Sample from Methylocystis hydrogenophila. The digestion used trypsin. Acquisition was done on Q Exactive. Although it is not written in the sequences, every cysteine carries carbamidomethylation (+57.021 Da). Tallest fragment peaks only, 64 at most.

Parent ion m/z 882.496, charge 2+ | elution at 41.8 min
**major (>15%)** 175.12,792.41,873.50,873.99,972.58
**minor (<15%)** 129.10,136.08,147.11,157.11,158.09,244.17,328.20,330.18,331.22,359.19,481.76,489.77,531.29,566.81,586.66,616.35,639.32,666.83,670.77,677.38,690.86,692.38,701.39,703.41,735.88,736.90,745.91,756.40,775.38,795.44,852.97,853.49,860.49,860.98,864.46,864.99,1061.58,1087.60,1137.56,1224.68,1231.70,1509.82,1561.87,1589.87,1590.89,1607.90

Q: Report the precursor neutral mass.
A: Evaluating 2 × (m/z − 1.00728) gives 1762.977 Da.

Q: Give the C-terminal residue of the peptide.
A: Arginine [R].

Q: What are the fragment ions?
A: y1 = 175.12, y7 = 703.41, y10 = 972.58, y11 = 1087.60, y12 = 1224.68, y16 = 1607.90, b6 = 677.38, b7 = 792.41, b9^2 = 481.76, b10 = 1061.58, b10^2 = 531.29, b11^2 = 566.81, b12 = 1231.70, b12^2 = 616.35, b15^2 = 745.91, b16 = 1589.87, b16^2 = 795.44, y1-H2O = 157.11, y1-NH3 = 158.09, y3-NH3 = 328.20, y16-NH3 = 1590.89, b7-NH3 = 775.38, b14-H2O^2 = 701.39, b15-H2O^2 = 736.90, parent-H2O^2 = 873.50, parent-NH3^2 = 873.99, int AVST = 359.19

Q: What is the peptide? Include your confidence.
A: RVVGQHDAVVAVSTAVR
Confidence in the match: near certain, 98%
Alternatives: none found

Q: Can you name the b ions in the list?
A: b6, b7, b9, b10, b11, b12, b15 and b16.

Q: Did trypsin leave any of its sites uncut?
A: After R1; 1 in total.

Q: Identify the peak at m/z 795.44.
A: The ion at m/z 795.44 is b16^2, corresponding to the first 16 residues (RVVGQHDAVVAVSTAV), charge 2+.